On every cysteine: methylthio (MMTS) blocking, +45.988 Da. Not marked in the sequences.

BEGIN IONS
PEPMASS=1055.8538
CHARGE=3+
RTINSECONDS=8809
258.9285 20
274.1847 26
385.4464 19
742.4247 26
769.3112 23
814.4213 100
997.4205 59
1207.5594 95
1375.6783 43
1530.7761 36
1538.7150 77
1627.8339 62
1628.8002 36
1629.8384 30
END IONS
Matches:
  [Gln->pyro-Glu]-QDLYEHIDPLPAYPPSYDLVNPNKEVR: 0.90
Calculated monoisotopic mass: 3164.5455 Da
Precursor error: -1.9 ppm
Share of listed intensity explained: 77%
Protein: PH domain-containing protein YHR131C (YHR131C, P38835)
Position in protein: 81-107
Taxon: Saccharomyces cerevisiae
Order not fixed by the main ion series: Q1-H6, I7-D8, P9-L10, P11-Y13, P15-N21, P22-E25, V26-R27
Annotated peaks:
m/z 274.18: y2
m/z 742.42: y6
m/z 769.31: b6
m/z 814.42: y14^2+
m/z 997.42: b8
m/z 1207.56: b10
m/z 1530.78: y13
m/z 1538.72: b13
m/z 1627.83: y14

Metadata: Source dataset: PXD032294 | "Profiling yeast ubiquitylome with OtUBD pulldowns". This sample is of Saccharomyces cerevisiae origin. Sample details: material: whole cell lysate, affinity pulldown eluate; medium: YPD; time: mid-exponential phase. Protease for the digest: trypsin. Note that the instrument was Q Exactive.